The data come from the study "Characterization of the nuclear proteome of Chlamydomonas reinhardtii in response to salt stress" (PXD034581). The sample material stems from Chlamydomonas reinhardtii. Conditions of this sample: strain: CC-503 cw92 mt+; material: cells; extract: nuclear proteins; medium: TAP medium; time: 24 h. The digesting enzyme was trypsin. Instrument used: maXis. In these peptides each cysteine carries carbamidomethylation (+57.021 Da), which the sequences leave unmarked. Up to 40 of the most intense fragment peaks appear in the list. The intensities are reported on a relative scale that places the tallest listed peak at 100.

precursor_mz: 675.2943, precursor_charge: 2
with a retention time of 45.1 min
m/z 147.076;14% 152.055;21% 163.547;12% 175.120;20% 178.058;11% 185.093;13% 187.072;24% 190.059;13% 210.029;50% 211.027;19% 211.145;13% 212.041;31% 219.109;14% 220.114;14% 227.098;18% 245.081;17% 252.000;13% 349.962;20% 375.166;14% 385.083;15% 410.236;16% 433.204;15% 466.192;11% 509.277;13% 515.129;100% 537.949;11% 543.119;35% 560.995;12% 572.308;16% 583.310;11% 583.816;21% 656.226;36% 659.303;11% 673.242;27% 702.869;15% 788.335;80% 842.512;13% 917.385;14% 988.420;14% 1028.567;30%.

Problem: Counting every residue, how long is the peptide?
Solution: The peptide is 11 residues long.

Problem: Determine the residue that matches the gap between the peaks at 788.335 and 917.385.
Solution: It works out to 129.050, which fits glutamate (E) (residue mass 129.043).

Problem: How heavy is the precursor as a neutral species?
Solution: In daltons, 1348.574, from (m/z − 1.00728) × 2.

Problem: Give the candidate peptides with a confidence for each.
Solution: DVFAEPEEEER
Conf.: almost certain, 99%

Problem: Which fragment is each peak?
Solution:
175.120 y1
433.204 b4
659.303 b6
788.335 b7
917.385 b8
988.420 y8